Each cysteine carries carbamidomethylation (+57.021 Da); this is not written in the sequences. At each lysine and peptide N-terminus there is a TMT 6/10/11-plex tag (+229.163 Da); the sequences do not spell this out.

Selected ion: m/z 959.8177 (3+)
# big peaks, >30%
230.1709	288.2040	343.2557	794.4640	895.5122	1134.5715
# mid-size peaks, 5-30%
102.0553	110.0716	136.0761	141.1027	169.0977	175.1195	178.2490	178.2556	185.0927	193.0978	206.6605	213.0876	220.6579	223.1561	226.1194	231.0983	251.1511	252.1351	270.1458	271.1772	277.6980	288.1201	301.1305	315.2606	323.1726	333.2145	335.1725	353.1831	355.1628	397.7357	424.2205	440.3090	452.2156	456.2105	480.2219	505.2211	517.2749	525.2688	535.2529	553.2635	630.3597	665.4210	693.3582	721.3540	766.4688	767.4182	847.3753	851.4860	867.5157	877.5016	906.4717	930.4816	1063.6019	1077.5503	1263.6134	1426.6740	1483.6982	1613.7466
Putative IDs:
  LPPQETPATTEGYEGFYHLNDIR [99%]
Modifications: only the fixed ones; Monoisotopic mass: 2876.4184 Da; Error: +4.5 ppm; Matched intensity: 84%; Cleavages seen: 17 of 22; Source protein: Peptidase T (pepT, B8G1J0); Precursor neutral mass: 2876.431 Da
Ions assigned: 102.0553 immonium E | 110.0716 immonium H | 136.0761 immonium Y | 141.1027 int PA-CO | 169.0977 int PA | 175.1195 y1 | 213.0876 int ET-H2O | 223.1561 int HL-CO | 226.1194 int PQ | 230.1709 intact tag | 231.0983 int ET | 251.1511 int HL | 252.1351 int TPA-H2O | 270.1458 int TPA | 271.1772 y2-NH3 | 288.1201 int TEG | 288.2040 y2 | 301.1305 int YH | 315.2606 a1 | 323.1726 int PPQ | 343.2557 b1 | 355.1628 int PQE | 440.3090 b2 | 452.2156 int PPQE | 456.2105 int PQET | 480.2219 int HLND | 505.2211 int GFYH | 517.2749 y4 | 553.2635 int PPQET | 630.3597 y5 | 665.4210 b4 | 766.4688 a5 | 767.4182 y6 | 794.4640 b5 | 867.5157 a6 | 877.5016 b6-H2O | 895.5122 b6 | 930.4816 y7 | 1063.6019 b8 | 1077.5503 y8 | 1134.5715 y9 | 1263.6134 y10 | 1426.6740 y11 | 1483.6982 y12

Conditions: The sample is from Desulfitobacterium hafniense DCB-2. Experimental condition: strain: DCB-2; material: cells; extract: OFF-Gel peptide fraction; fraction: 02. The protease here was trypsin. Instrument: Orbitrap Fusion Lumos, HCD.